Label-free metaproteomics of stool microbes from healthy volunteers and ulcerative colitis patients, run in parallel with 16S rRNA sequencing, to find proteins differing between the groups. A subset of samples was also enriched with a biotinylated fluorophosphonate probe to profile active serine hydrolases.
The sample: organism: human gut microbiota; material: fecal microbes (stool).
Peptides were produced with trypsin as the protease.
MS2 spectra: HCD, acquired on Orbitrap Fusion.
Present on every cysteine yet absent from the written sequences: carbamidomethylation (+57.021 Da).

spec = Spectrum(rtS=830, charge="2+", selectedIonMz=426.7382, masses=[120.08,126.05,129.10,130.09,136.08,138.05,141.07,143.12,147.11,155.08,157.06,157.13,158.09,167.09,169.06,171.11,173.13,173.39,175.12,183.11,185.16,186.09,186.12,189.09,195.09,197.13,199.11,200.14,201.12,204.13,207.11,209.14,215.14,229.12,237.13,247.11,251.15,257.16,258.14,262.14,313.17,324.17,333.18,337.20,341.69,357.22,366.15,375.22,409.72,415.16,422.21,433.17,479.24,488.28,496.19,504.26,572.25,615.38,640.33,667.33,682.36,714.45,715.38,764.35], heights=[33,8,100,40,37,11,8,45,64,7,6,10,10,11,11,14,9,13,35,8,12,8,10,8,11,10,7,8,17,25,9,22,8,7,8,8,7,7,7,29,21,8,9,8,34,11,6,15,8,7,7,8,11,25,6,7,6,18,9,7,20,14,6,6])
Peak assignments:
147.11: y1
204.13: y2
488.28: y6
195.09: b2
422.21: b5
479.24: b6
129.10: y1-H2O
130.09: y1-NH3
186.12: y2-H2O
167.09: a2
Likeliest peptide: HGGLGGGIGK (prob. 99%)
Modified residues: none
Calculated monoisotopic mass: 851.4613 Da
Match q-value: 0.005
Order taken from the database: H1-G2, G3-L4, G7-I8